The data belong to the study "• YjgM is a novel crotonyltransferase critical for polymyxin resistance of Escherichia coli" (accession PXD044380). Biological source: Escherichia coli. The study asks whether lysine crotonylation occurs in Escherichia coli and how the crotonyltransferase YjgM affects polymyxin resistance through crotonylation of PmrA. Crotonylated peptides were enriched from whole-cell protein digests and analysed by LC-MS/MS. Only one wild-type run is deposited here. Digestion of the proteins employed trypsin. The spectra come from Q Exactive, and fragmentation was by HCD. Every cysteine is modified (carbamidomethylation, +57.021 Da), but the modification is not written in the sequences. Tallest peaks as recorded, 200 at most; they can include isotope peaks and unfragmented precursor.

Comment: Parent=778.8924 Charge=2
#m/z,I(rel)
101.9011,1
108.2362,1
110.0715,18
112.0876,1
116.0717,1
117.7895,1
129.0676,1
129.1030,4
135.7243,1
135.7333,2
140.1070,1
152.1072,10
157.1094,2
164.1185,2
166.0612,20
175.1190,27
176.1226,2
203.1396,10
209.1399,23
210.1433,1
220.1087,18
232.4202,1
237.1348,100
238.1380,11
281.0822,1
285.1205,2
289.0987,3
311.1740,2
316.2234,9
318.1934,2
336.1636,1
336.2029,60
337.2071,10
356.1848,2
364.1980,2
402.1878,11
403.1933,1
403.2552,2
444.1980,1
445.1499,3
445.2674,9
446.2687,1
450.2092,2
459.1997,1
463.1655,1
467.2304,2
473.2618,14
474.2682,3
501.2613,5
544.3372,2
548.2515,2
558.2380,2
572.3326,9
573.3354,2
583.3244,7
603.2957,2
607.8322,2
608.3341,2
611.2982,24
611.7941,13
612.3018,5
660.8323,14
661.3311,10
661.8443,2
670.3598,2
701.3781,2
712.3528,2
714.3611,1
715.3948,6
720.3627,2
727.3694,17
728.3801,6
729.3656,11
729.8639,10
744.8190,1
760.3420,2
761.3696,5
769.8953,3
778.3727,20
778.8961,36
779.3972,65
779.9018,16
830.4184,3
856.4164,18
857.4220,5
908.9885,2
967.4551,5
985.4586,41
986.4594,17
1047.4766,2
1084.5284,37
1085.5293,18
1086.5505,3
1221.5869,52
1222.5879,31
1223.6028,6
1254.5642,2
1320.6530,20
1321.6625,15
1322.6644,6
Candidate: VHVHVEEGSPK[Crotonyl]DR
How sure: 99%
Formula: C67H105N21O22
Calculated monoisotopic mass: 1555.7743 Da
Precursor mass error: -2.6 ppm
Intensity explained: 80%
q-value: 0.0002
Taxon: Escherichia coli
Precursor neutral mass: 1555.770 Da
Stretches of unproven order: P10-D12
Fragment annotation:
Imm-H 110.0715
Imm-R-NH3 112.0876
y1-H2O 157.1094
y1 175.1190
y1+i 176.1226
a2 209.1399
a2+i 210.1433
b2 237.1348
b2+i 238.1380
b3-H2O 318.1934
b3 336.2029
b3+i 337.2071
a4 445.2674
a4+i 446.2687
b4 473.2618
b4+i 474.2682
a5 544.3372
b5 572.3326
b5+i 573.3354
y4 583.3244
y10(2+) 611.2982
y10(2+)+i 611.7941
y11(2+) 660.8323
y11(2+)+i 661.3311
y5 670.3598
b6 701.3781
y12-H2O(2+) 720.3627
y6 727.3694
y12(2+) 729.3656
y12(2+)+i 729.8639
p-H2O(2+) 769.8953
p(2+) 778.8961
p(2+)+i 779.3972
p(2+)+2i 779.9018
b7 830.4184
y7 856.4164
y7+i 857.4220
y8-H2O 967.4551
y8 985.4586
y8+i 986.4594
y9 1084.5284
y9+i 1085.5293
y10 1221.5869
y10+i 1222.5879
y11 1320.6530
y11+i 1321.6625
y11+2i 1322.6644